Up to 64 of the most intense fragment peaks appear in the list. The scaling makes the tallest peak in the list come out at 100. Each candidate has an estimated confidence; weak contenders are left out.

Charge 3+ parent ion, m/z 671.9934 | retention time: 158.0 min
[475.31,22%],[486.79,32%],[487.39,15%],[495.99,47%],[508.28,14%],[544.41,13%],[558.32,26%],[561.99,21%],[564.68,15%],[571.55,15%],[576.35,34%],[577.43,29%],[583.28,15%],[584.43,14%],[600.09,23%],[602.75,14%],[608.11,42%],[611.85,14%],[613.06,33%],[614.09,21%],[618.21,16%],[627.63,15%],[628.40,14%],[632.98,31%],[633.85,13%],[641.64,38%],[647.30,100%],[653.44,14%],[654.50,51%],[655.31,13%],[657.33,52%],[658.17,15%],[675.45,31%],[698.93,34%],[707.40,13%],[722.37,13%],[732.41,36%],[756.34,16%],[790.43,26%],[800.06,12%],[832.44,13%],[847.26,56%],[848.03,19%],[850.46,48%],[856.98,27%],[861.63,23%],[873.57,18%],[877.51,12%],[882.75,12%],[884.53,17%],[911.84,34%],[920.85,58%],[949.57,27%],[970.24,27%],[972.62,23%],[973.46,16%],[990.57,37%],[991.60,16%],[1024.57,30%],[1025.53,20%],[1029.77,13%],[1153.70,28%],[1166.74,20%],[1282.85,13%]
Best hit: FVSEIVDTVYEGGDSIQVG
Estimated probability: 90%
Modifications: none | Formula: C89H136N20O33 | Share of listed intensity explained: 36% | Backbone bonds with an ion: 10 of 18 | Termini: one end was not made by the enzyme | Order not fixed by the main ion series: F1-I5, V6-D7, T8-V9, I16-Q17
Identified fragments:
486.79 → b9-H2O 2+
495.99 → b9 2+
558.32 → b5-H2O
576.35 → b5
632.98 → b11-H2O 2+
641.64 → b11 2+
675.45 → b6 or y7
698.93 → b13 2+
732.41 → y8
756.34 → b14 2+
790.43 → b7
800.06 → b15 2+
920.85 → b17 2+
970.24 → b18 2+
990.57 → b9
991.60 → b9 13C
1024.57 → y10
1025.53 → y10 13C
1153.70 → b10

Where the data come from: Species of origin: Sus scrofa domesticus. Proteomic characterisation of the extracellular matrix extracted from decellularised porcine breast fatty tissue, used to make hydrogels and porous scaffolds for spatial culture of human breast cells. Decellularisation with detergents (conventional method versus a modified method) was followed by protein extraction with a urea/thiourea gradient and LC-MS/MS identification. Sample conditions: material: decellularized breast fatty tissue extracellular matrix. Proteolysis: trypsin. Source instrument: LTQ Orbitrap Elite. Expect fragment mass errors of up to 0.5 m/z.